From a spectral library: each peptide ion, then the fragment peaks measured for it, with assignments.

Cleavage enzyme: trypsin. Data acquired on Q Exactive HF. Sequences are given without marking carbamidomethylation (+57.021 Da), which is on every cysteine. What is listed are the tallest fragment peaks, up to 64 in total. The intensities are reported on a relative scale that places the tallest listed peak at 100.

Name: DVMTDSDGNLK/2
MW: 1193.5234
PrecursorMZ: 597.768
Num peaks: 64
84.045 3
84.081 14 immonium K-NH3
86.097 29 immonium L/I
87.056 3 immonium N
88.040 2 a1+
101.071 5
102.055 4
104.053 37 immonium M
110.071 15
120.081 6
127.086 7
129.065 2
129.102 25 y1-H2O+
130.086 7 y1-NH3+
133.043 4
136.075 13
141.065 2
142.086 5
143.081 4
143.117 2
147.113 16 y1+
157.133 7
158.092 2
160.079 9
169.097 5
171.076 2
171.112 2
172.070 2 GN internal
173.128 4
174.160 7
175.119 15
185.128 6
187.107 100 a2+
200.138 2
201.123 4
205.101 6 MT-CO internal
212.038 4
215.081 2
215.102 32 b2+
215.138 2
216.099 2
217.080 2 TD internal
233.095 5 MT internal
240.134 2
257.161 4
260.196 5 y2+
270.109 2
287.098 2 DGN internal
301.121 3
310.174 4
339.166 2
369.199 6
374.128 2 SDGN internal
374.240 3 y3+
431.261 15 y4+
546.287 4 y5+
633.320 13 y6+
731.311 2
748.346 13 y7+
849.393 21 y8+
859.368 2
962.413 3
980.433 9 y9+
981.424 5
Assignment confidence: 0.99

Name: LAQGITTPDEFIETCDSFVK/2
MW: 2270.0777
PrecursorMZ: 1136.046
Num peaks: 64
157.133 13 a2+
171.113 13 GI internal
185.091 11 PD-CO internal
185.128 19 b2+
186.088 32 QG internal
197.128 14 IT-H2O internal
200.102 26 AQ internal
212.102 6
213.086 12 PD internal
215.138 13 IT internal
246.180 6 y2+
253.190 8
254.149 20 GIT-H2O internal
257.124 25 AQG internal
268.165 14
271.175 6
272.159 14 GIT internal
282.143 12
284.196 15
285.118 26
298.175 6
299.170 39 QGI internal
313.187 26 b3+
325.186 20
342.131 23 PDE internal
342.214 19 a4+
355.194 6
365.183 12
367.233 11
370.209 74 b4+
377.112 6 TCD internal
382.208 6
383.191 11
438.273 8
448.217 12
453.245 13
455.297 37 a5+
466.227 11
480.285 33 y4+
483.293 10 b5+
489.196 28 PDEF internal
536.279 11
537.269 11
554.297 20
595.303 14 y5+
602.280 21 PDEFI internal
649.364 6
731.322 13 PDEFIE internal
755.337 30 y6+
832.368 12
856.385 55 y7+
967.412 6 y8-H2O+
985.425 54 y8+
1098.520 25 y9+
1099.507 13
1107.435 12
1245.570 15 y10+
1374.610 15 y11+
1489.639 9 y12+
1568.669 11 y13-H2O+
1586.703 100 y13+
1687.745 19 y14+
1788.805 40 y15+
1959.899 10
Assignment confidence: 0.99